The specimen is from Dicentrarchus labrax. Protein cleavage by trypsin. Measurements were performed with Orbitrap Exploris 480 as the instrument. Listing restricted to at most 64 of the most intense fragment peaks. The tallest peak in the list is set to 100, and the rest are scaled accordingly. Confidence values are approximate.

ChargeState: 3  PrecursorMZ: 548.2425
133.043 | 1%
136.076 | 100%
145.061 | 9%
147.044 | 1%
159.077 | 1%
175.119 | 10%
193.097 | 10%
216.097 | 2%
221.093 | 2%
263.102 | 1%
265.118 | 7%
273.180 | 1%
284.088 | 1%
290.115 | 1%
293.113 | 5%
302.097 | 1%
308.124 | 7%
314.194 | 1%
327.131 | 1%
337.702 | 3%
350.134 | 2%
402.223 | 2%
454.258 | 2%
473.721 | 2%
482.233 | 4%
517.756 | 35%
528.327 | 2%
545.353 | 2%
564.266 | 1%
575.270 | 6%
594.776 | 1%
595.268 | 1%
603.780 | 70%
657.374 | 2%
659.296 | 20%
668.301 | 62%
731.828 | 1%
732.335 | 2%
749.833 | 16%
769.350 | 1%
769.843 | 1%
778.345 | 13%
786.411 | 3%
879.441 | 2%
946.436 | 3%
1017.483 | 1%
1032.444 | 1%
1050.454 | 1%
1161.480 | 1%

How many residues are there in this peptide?
It has 14 residues.

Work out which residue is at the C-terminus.
R = arginine.

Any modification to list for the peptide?
Yes, record carbamidomethylation on C8.

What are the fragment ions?
175.119 -> y1; 545.353 -> y4; 273.180 -> y4^2+; 337.702 -> y5^2+; 402.223 -> y6^2+; 482.233 -> y7^2+; 517.756 -> y8^2+; 575.270 -> y9^2+; 603.780 -> y10^2+; 668.301 -> y11^2+; 749.833 -> y12^2+; 778.345 -> y13^2+; 145.061 -> b2; 308.124 -> b3; 314.194 -> y2-17; 528.327 -> y4-17; 657.374 -> y5-17; 786.411 -> y6-17; 946.436 -> y7-17; 473.721 -> y7-17^2+; 1017.483 -> y8-17; 594.776 -> y10-18^2+; 595.268 -> y10-17^2+; 659.296 -> y11-18^2+; 290.115 -> b3-18; 193.097 -> internal-GY-28; 221.093 -> internal-GY; 265.118 -> internal-YE-28; 284.088 -> internal-EGD-18; 293.113 -> internal-YE; 302.097 -> internal-EGD; 350.134 -> internal-GYE; 133.043 -> immonium C(cam); 136.076 -> immonium Y

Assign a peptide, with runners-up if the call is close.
{"SGYEGDAC[Carbamidomethyl]EETLRR": 0.99}

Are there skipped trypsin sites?
1 missed: after R13.